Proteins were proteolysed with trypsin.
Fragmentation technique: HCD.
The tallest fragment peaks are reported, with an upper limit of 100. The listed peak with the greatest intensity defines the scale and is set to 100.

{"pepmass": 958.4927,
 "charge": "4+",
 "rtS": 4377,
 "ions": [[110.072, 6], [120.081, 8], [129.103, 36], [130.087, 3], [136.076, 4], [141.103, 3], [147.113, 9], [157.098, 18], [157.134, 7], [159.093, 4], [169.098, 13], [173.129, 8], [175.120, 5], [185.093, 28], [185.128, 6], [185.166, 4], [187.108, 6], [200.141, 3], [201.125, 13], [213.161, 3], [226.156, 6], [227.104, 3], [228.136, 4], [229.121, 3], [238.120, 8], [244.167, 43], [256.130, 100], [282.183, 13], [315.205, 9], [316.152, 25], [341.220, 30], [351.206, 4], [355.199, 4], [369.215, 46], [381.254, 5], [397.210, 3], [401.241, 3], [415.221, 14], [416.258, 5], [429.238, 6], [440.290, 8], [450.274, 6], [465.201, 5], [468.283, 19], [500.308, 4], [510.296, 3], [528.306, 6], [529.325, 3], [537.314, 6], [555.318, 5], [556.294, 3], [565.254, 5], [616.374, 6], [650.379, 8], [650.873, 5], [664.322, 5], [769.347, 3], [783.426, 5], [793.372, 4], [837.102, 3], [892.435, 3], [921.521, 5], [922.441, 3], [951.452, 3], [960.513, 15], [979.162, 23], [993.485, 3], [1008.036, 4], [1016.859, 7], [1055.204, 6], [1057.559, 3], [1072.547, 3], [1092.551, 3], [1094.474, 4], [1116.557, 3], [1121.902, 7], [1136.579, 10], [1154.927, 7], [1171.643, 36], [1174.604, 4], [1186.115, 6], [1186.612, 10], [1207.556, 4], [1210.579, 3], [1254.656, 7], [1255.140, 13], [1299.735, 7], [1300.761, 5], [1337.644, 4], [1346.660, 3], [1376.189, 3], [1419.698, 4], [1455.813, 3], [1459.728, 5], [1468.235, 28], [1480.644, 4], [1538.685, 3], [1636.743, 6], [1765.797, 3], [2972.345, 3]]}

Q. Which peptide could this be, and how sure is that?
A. SPAIVSIDIPSGWHVEEGDLSGEGVKPDMLVSLTAPK, probability 99%

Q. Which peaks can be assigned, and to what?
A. imm(H) at 110.07 | y1-H2O at 129.10 | y1-NH3 at 130.09 | internal-PA-CO at 141.10 | y1 at 147.11 | a2 at 157.10 | internal-AI-CO at 157.13 | imm(W) at 159.09 | internal-PA at 169.10 | internal-SI-CO at 173.13 | b2 at 185.09 | internal-AI at 185.13 | internal-IV-CO at 185.17 | internal-VS at 187.11 | internal-SI at 201.13 | internal-IV at 213.16 | y2-H2O at 226.16 | a3 at 228.14 | internal-ID at 229.12 | b3-H2O at 238.12 | y2 at 244.17 | b3 at 256.13 | internal-PAI at 282.18 | y3 at 315.21 | internal-SID at 316.15 | a4 at 341.22 | b4-H2O at 351.21 | internal-IPSG at 355.20 | b4 at 369.22 | internal-PAIV at 381.25 | internal-VSLT at 401.24 | internal-VSID at 415.22 | y4 at 416.26 | internal-SIDI at 429.24 | a5 at 440.29 | b5-H2O at 450.27 | b5 at 468.28 | b6-H2O at 537.31 | b6 at 555.32 | internal-PSGWH at 565.25 | y6 at 616.37 | y12^2 at 650.38 | internal-PSGWHV at 664.32 | b8 at 783.43 | y18^2 at 921.52 | y28^3 at 979.16 | y29^3 at 1016.86 | y30^3 at 1055.20 | y10-NH3 at 1057.56 | b31^3 at 1072.55 | y32^3 at 1121.90 | y22^2 at 1136.58 | y33^3 at 1154.93 | y11 at 1171.64 | y23^2 at 1186.12 | y23^2 M+1 at 1186.61 | y24^2 at 1254.66 | y12 at 1299.74 | y26^2 at 1376.19 | y27^2 at 1419.70 | y14 at 1455.81 | y28-NH3^2 at 1459.73 | y28^2 at 1468.24

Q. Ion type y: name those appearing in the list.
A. y1, y2, y3, y4, y6, y11, y12, y14, y18, y22, y23, y24, y26, y27, y28, y29, y30, y32 and y33.